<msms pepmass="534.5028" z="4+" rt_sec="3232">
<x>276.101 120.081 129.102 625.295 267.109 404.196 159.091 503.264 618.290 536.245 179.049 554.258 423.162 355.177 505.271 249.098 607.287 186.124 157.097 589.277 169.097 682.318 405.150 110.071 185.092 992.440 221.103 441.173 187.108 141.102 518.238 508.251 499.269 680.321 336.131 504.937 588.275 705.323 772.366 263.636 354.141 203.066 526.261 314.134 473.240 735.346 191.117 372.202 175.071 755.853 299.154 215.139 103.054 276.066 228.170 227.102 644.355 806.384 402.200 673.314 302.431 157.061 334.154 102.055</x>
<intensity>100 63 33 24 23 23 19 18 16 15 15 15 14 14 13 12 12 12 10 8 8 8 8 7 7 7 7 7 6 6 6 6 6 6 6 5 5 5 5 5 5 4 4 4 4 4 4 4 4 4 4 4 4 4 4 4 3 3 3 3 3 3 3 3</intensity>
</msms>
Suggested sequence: EHSSLAFWK[Carbamidomethyl]TDASDVKPC[Carbamidomethyl] (very likely)
Mods: carbamidomethylation on K9 and carbamidomethylation on C18 | Formula: C93H139N25O31S | Mass error: +1.5 ppm | Share of listed intensity explained: 71% | Stretches of unproven order: E1-H2, T10-D11
Peak annotations: a1 = 102.055, imm H = 110.071, imm F = 120.081, internal SS-H2O = 157.061, imm W = 159.091, internal SS = 175.071, y1 = 179.049, internal SD = 203.066, internal VK = 228.170, b2-H2O = 249.098, b2 = 267.109, y2 = 276.101, internal FW = 334.154, b3-H2O = 336.131, b3 = 354.141, internal WK[Carbamidomethyl] = 372.202, internal K[Carbamidomethyl]TD = 402.200, y3 = 404.196, b4-H2O = 423.162, b4 = 441.173, y4 = 503.264, a5 = 526.261, b5-H2O = 536.245, b5 = 554.258, internal WK[Carbamidomethyl]TD = 588.275, y10++ = 589.277, b6-H2O = 607.287, y5 = 618.290, b6 = 625.295, y11-H2O++ = 673.314, b11++ = 680.321, y11++ = 682.318, y6 = 705.323, y12++ = 755.853, b7 = 772.366, y9 = 992.440

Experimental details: The sample comes from Homo sapiens. Sample conditions: material: synovial fluid; clinical group: knee osteoarthritis. Enzyme used for proteolysis: trypsin. Acquisition: HCD on Q Exactive HF-X.